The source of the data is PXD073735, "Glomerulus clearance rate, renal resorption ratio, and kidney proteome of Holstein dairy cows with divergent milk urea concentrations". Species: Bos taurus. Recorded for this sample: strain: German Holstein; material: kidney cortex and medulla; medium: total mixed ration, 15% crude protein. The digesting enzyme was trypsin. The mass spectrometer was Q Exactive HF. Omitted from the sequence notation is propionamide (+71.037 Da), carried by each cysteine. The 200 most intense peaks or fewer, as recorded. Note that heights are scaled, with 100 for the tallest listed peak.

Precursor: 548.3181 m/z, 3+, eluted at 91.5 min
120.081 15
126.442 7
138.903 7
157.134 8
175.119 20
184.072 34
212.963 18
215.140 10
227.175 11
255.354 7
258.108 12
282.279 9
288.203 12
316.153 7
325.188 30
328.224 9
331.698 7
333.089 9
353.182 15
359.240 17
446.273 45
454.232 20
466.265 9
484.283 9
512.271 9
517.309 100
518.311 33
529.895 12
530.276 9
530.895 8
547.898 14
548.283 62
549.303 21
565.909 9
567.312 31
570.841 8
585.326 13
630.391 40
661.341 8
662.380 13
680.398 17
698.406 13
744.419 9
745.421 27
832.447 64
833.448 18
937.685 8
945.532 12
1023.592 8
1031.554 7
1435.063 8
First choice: EGAILTLLSDIASALR
P(correct): 99%
Close rivals: none
Calculated mass: 1641.9301 Da
Mass error: +1.4 ppm
Bond coverage: 12 of 15
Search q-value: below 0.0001
Observed mass: 1641.932 Da
Peaks accounted for: y1+ 175.119, internal LT 215.140, internal IL 227.175, b3+ 258.108, y2+ 288.203, internal ILT 328.224, b4-H2O+ 353.182, y3+ 359.240, y4+ 446.273, b5-H2O+ 466.265, b5+ 484.283, y5+ 517.309, y5+ M+1 518.311, b6-H2O+ 567.312, b6+ 585.326, y6+ 630.391, b7-H2O+ 680.398, b7+ 698.406, y7+ 745.421, y8+ 832.447, y8+ M+1 833.448, y9+ 945.532